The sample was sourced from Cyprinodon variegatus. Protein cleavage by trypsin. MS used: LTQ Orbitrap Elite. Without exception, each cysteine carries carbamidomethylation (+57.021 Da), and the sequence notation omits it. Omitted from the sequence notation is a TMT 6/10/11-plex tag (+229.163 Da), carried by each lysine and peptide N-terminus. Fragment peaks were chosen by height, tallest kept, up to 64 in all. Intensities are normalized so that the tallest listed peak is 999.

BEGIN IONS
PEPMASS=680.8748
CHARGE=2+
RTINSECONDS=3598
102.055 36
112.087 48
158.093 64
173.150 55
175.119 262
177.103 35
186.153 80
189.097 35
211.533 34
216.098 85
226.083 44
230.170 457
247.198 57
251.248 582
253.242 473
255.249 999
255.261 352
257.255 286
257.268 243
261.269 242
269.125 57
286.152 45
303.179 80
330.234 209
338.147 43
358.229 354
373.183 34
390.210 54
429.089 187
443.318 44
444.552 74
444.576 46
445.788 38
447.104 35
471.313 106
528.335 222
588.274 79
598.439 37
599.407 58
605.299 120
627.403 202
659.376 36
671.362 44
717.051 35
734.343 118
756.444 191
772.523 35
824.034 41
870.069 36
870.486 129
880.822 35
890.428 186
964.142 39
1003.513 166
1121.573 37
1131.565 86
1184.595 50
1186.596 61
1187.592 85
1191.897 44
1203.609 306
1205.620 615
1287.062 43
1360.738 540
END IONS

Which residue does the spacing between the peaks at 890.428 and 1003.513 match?
The interval measures 113.085 and matches leucine or isoleucine (L/I), residue mass 113.084.

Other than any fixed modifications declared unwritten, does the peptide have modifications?
No, none to report.

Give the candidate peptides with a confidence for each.
QLGVENTSQR
Certainty: very strong, 99%

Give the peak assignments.
175.119 y1 | 303.179 y2 | 390.210 y3 | 605.299 y5 | 734.343 y6 | 890.428 y8 | 1003.513 y9 | 358.229 b1 | 471.313 b2 | 528.335 b3 | 627.403 b4 | 756.444 b5 | 870.486 b6 | 158.093 y1-NH3 | 286.152 y2-NH3 | 373.183 y3-NH3 | 588.274 y5-NH3 | 330.234 a1 | 443.318 a2 | 599.407 a4 | 1360.738 prec | 102.055 immonium E | 112.087 immonium R-NH3 | 230.170 tag ion

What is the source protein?
2-oxoadipate dehydrogenase complex component E1 (A0A3Q2CPD6), residues 40 to 49; number of other genes with the same peptide: 2.